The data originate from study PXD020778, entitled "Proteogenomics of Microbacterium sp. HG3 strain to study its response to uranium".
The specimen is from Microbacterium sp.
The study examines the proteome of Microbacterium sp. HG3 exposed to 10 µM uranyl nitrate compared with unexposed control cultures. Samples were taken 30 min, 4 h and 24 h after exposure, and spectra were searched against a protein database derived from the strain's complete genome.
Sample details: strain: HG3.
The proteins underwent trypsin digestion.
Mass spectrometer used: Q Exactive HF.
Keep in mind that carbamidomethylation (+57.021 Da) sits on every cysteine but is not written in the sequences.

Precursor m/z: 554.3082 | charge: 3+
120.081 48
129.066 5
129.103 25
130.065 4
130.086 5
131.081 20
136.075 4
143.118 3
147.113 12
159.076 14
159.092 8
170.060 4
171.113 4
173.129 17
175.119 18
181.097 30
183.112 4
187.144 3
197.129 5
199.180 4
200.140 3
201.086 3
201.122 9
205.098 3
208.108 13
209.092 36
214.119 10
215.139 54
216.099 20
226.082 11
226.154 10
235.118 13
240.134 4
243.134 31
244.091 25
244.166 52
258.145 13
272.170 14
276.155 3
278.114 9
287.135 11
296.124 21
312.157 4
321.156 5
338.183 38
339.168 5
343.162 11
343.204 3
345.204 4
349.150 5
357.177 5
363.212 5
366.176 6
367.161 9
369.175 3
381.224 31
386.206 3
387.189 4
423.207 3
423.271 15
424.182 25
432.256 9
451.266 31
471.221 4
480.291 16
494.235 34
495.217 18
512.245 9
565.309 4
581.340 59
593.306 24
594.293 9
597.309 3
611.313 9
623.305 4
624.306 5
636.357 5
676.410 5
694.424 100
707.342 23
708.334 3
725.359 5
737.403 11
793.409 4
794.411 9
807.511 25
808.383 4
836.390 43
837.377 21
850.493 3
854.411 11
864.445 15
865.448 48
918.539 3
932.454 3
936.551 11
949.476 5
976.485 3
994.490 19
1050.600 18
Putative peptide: QPSAGAVNEILTVHPK - 99%
Mods: none | Formula: C73H121N21O23 | Theoretical neutral mass: 1659.8944 Da | Bonds covered: 10 of 15 | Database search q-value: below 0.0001 | Precursor neutral mass: 1659.903 Da
Assigned peaks:
* 129.066 = int. AG
* 129.103 = y1-H2O
* 130.086 = y1-NH3
* 131.081 = int. SA-CO
* 143.118 = int. AV-CO
* 147.113 = y1
* 159.076 = int. SA
* 171.113 = int. AV
* 173.129 = int. TV-CO
* 183.112 = int. TV-H2O
* 187.144 = int. LT-CO
* 197.129 = int. LT-H2O
* 201.122 = int. TV
* 208.108 = b2-H2O
* 209.092 = b2-NH3
* 214.119 = int. VN
* 215.139 = int. LT
* 216.099 = int. SAG
* 226.082 = int. NE-H2O
* 226.154 = y2-H2O
* 235.118 = int. HP
* 243.134 = int. EI
* 244.091 = int. NE
* 244.166 = y2
* 287.135 = int. SAGA
* 296.124 = b3-NH3
* 338.183 = int. TVH
* 339.168 = int. NEI-H2O
* 343.162 = int. VNE
* 357.177 = int. NEI
* 363.212 = y3-H2O
* 366.176 = b4-H2O
* 367.161 = b4-NH3
* 381.224 = y3
* 424.182 = b5-NH3
* 451.266 = int. LTVH
* 480.291 = y4
* 494.235 = b6-H2O
* 495.217 = b6-NH3
* 512.245 = b6
* 581.340 = y5
* 593.306 = b7-H2O
* 594.293 = b7-NH3
* 611.313 = b7
* 676.410 = y6-H2O
* 694.424 = y6
* 707.342 = b8-H2O
* 708.334 = b8-NH3
* 725.359 = b8
* 807.511 = y7
* 836.390 = b9-H2O
* 837.377 = b9-NH3
* 918.539 = y8-H2O
* 936.551 = y8
* 949.476 = b10-H2O
* 1050.600 = y9